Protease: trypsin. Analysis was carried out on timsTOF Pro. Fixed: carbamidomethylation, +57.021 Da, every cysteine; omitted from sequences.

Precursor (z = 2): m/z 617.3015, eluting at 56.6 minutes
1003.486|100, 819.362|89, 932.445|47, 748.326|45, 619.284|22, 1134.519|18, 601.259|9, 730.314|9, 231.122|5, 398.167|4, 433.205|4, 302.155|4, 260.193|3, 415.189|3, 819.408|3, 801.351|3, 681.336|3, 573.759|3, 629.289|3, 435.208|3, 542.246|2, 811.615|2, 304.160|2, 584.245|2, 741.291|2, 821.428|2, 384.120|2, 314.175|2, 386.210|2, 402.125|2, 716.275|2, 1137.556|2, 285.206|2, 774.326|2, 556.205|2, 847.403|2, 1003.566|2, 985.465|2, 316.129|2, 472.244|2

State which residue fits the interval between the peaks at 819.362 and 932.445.
Here the gap is 113.083, a match for leucine or isoleucine (L/I) with its residue mass of 113.084.

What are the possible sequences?
VMALAEWEER (99%)

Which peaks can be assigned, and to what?
y8 at 1003.486, y6 at 819.362, y7 at 932.445, y5 at 748.326, y4 at 619.284, y9 at 1134.519, y5-18 at 730.314, y3 at 433.205, b3 at 302.155, y3-18 at 415.189, y6-18 at 801.351, y2 at 304.160, y8-18 at 985.465, int(EW) at 316.129

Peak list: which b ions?
b3.

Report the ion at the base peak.
The annotation at m/z 1003.486 is y8, which stands for the last 8 residues (ALAEWEER), charge 1+.